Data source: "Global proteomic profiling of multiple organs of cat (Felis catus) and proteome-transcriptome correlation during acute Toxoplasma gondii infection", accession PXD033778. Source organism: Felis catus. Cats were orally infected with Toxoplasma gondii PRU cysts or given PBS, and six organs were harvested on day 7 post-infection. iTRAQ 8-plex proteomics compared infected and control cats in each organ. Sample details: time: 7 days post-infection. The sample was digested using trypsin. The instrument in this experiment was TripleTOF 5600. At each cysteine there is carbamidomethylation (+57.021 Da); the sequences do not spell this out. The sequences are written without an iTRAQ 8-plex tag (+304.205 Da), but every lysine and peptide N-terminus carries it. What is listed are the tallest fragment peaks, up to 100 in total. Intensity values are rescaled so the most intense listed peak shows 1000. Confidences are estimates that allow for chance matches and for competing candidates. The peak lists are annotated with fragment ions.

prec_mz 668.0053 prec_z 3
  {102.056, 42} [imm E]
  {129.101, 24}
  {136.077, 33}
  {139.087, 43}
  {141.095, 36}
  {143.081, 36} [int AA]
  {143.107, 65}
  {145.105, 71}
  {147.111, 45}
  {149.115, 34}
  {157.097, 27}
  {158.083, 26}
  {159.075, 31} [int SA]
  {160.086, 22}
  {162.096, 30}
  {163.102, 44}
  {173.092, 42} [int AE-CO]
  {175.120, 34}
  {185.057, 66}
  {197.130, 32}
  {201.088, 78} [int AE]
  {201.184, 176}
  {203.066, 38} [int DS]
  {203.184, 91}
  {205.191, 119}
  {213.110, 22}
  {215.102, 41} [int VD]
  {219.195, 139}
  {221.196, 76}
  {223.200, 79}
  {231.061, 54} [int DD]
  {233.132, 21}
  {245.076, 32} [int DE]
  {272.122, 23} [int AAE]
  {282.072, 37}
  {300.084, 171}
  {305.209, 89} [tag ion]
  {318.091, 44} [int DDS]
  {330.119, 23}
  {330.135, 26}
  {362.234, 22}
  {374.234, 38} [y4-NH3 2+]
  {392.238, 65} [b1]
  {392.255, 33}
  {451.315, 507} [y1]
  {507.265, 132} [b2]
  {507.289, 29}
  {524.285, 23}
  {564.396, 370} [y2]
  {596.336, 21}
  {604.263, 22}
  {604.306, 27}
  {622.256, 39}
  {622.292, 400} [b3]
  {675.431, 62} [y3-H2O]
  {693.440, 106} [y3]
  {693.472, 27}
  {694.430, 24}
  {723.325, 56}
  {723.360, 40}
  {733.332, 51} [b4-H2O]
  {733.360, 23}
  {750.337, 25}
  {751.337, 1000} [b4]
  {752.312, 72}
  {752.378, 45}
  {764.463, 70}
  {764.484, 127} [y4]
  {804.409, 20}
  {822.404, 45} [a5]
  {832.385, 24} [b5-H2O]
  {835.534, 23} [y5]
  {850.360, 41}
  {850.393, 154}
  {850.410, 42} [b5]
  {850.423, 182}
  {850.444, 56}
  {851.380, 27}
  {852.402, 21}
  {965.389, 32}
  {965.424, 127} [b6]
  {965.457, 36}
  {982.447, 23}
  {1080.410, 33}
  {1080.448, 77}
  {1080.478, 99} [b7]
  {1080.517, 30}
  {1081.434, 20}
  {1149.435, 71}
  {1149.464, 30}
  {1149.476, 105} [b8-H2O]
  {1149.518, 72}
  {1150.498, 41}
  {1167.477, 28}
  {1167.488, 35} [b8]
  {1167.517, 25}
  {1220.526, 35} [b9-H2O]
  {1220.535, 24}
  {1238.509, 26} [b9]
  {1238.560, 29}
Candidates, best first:
1. SDDEVDDSAAELK - 0.99
Mods: only the fixed ones; Precursor mass error: -2.9 ppm; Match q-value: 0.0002; Protein: Collagen type VI alpha 3 chain (COL6A3, A0ABI7X184); Location: 1142-1154; Taxon: Felis catus; Observed mass: 2000.994 Da; Residues the ladder does not order: none